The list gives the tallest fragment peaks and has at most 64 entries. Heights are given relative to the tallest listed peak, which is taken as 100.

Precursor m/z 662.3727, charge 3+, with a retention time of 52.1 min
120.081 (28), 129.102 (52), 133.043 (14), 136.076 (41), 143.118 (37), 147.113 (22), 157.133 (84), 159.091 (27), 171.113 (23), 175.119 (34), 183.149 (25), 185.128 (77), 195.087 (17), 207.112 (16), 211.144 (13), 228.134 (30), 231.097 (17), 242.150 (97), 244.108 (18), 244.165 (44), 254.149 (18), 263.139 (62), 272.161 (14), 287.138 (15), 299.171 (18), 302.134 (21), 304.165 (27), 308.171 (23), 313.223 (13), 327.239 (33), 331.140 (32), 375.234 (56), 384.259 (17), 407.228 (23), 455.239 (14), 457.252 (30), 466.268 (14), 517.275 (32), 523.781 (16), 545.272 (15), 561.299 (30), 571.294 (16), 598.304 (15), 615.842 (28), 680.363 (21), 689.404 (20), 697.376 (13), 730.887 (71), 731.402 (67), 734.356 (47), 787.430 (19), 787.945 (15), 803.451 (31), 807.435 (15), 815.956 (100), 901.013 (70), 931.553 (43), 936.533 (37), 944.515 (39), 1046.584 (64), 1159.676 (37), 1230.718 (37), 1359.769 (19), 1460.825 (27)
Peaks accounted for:
157.133: a2
175.119: y1
185.128: b2
228.134: internal GLG
242.150: b3
254.149: internal GLT-18
272.161: internal GLT
299.171: internal AGLG
302.134: internal TEA
375.234: y3
466.268: y8(2+)
523.781: y9(2+)
561.299: y5
615.842: y11(2+)
680.363: y12(2+)
730.887: y13(2+)
787.430: y14(2+)
807.435: y15-17(2+)
Likeliest peptide: LAGLGLTEAIDKNKADLSR [confident]
Modified residues: none
Chemical formula: C85H149N25O29
Theoretical neutral mass: 1984.0953 Da
Precursor error: +0.5 ppm
Share of listed intensity explained: 32%
Cleavages seen: 11 of 18
From protein: Serpin H1 (SERPINH1, P50454)
Residues: 321-339
Organism: Homo sapiens
Residues whose order the peaks leave open: L1-A2, L4-G5, A9-I10, K12-K14, A15-D16, L17-S18

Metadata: Derived from Homo sapiens. Sample conditions: clinical group: histologically normal; time: fetal; material: gut; extract: basic reversed-phase peptide fractionation; method: basic reversed-phase fractionation, LTQ Orbitrap Elite; fraction: 19. Note that fragmentation was by HCD.